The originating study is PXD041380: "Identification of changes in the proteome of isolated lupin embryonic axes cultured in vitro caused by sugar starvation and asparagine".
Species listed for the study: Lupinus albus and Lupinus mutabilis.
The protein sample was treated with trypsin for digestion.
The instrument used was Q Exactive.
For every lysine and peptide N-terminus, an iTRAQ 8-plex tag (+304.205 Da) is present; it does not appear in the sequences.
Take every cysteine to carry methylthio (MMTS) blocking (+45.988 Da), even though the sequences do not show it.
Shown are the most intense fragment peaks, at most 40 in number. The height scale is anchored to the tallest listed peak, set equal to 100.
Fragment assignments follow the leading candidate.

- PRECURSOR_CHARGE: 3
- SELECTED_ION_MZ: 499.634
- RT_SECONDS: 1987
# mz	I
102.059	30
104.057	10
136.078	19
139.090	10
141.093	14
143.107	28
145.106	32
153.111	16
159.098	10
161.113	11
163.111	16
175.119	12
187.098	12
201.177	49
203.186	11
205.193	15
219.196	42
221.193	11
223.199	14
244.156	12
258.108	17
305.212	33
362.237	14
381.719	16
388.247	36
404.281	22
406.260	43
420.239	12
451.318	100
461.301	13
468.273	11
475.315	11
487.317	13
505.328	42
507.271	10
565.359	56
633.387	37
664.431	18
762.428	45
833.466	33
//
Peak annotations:
451.32 y1
565.36 y2
762.43 b4
406.26 b1
505.33 b2
633.39 b3
833.47 b5
305.21 cleaved tag
664.43 y3
258.11 QE internal
487.32 b2-H2O
Proposed peptide: TVQEAVNK (prob. 99%)
Elemental formula: C51[13C]14H113N17[15N]2O20 | Monoisotopic mass: 1495.8820 Da | Share of listed intensity explained: 46% | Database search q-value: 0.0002 | Residues the ladder does not order: none